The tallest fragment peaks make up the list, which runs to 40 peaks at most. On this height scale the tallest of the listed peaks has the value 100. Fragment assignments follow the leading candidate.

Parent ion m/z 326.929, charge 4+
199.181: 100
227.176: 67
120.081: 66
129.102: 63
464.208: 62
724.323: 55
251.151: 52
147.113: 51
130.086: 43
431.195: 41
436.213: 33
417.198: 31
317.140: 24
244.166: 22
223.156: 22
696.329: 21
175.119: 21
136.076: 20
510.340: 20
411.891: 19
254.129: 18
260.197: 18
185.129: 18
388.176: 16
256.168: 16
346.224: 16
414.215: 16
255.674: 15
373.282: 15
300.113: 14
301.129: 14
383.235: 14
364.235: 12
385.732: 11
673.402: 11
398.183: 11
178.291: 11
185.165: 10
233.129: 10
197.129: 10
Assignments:
y(1) +K: 147.113
y(2) +I: 260.197
y(3) +L: 373.282
y(4) +H: 510.340
y(4)++: 255.674
y(5) +Y: 673.402
y(6)++ +P: 385.732
y(9)+++ +C(+57.02)RF: 411.891
b(3) +AC(+57.02)R: 388.176
b(6)++ +FPY: 398.183
y(1)-H2O: 129.102
y(1)-NH3: 130.086
int(HLI): 364.235
int(YHL): 414.215
int(C(+57.02)RF): 464.208
imm. F: 120.081
imm. Y: 136.076
Candidate peptides:
1. AC(+57.02)RFPYHLIK | 0.99
Modifications: carbamidomethylation on C2
Elemental formula: C61H93N17O13S
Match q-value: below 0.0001
Species: Mus musculus
Order not shown by the fragments: C2-R3

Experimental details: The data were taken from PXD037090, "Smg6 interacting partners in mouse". Taxonomy: Mus musculus. Recorded for this sample: material: chromatoid body from testis; genotype: Smg6 germ-cell conditional knockout (Ngn3-Cre); extract: DDX4 immunoprecipitation (chromatoid body isolation). Proteins were proteolysed with trypsin. For these measurements the instrument was LTQ Orbitrap Elite and fragmentation was done by HCD.